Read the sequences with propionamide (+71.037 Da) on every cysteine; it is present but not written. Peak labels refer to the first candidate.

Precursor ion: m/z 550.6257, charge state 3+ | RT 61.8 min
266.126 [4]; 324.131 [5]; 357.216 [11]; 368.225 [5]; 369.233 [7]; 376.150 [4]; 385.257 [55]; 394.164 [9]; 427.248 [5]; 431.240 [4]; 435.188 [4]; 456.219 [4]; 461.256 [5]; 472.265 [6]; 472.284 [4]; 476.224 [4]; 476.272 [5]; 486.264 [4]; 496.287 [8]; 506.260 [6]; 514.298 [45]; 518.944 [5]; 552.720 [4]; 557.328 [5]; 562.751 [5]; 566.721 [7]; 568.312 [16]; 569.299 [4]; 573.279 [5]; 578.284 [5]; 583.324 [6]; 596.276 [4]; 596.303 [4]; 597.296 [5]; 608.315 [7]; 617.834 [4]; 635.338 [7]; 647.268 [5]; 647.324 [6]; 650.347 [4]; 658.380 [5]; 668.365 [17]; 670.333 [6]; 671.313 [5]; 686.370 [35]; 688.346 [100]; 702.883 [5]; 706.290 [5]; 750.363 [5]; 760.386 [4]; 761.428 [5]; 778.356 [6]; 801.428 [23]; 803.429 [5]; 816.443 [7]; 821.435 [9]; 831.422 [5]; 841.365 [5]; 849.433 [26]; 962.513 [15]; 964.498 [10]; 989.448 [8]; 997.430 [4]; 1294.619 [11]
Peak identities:
- y3, 385.257
- y4, 514.298
- y5, 688.346
- y6, 801.428
- y7, 964.498
- b5, 557.328
- b6, 686.370
- b7, 849.433
- b8, 962.513
- y3-NH3, 368.225
- y4-H2O, 496.287
- y5-H2O, 670.333
- y5-NH3, 671.313
- b6-H2O, 668.365
- b7-H2O, 831.422
- a6, 658.380
- a7, 821.435
- int(DKI), 357.216
- int(TEY-H2O), 376.150
- int(TEY), 394.164
Matches:
- VDKITEYLCEPLR [high]
Mods: only the fixed ones | Calculated mass: 1648.8494 Da | Precursor neutral mass: 1648.855 Da

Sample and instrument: Source species: Homo sapiens. Sample conditions: material: cerebral cortex; clinical group: chronic traumatic encephalopathy; extract: sarkosyl-insoluble fraction. Proteins were cut into peptides with trypsin. The mass spectrometer used for acquisition was timsTOF Pro.